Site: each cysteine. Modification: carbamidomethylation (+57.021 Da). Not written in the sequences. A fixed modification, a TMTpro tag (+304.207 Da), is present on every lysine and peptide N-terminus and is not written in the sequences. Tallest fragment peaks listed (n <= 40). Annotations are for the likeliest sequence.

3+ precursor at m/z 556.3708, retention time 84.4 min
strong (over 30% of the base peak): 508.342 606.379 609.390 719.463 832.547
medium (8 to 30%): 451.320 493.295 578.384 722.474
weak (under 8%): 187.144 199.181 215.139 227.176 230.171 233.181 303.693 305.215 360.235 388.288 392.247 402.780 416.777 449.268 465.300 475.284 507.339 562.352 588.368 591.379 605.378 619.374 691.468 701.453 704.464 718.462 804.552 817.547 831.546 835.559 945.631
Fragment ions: 187.144 TL-CO internal, 199.181 LL-CO internal, 215.139 TL internal, 227.176 LL internal, 305.215 tag ion, 392.247 b1, 451.320 y1, 465.300 a2, 475.284 b2-H2O, 493.295 b2, 508.342 y2, 578.384 a3, 588.368 b3-H2O, 591.379 y3-H2O, 606.379 b3, 609.390 y3, 691.468 a4, 701.453 b4-H2O, 704.464 y4-H2O, 719.463 b4, 722.474 y4, 804.552 a5, 817.547 y5-H2O, 832.547 b5, 835.559 y5, 945.631 b6
Possible peptides:
- STLLLLLTGK (prob. 99%)
Modifications: only the fixed ones
Elemental formula: C65[13C]14H141N13[15N]4O20
Error: +0.9 ppm
Cleavages seen: 9 of 9
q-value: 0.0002
From protein: ATP-binding cassette sub-family F member 1 (Abcf1, Q6P542)
Taxon: Mus musculus
Observed mass: 1666.091 Da
Order not fixed by the main ion series: none

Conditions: The sample derives from Mus musculus. Sample conditions: multiplex: pooled TMTpro-16plex channels of mixed experimental conditions. The proteins underwent trypsin digestion. Fragmentation: HCD; instrument: Orbitrap Eclipse.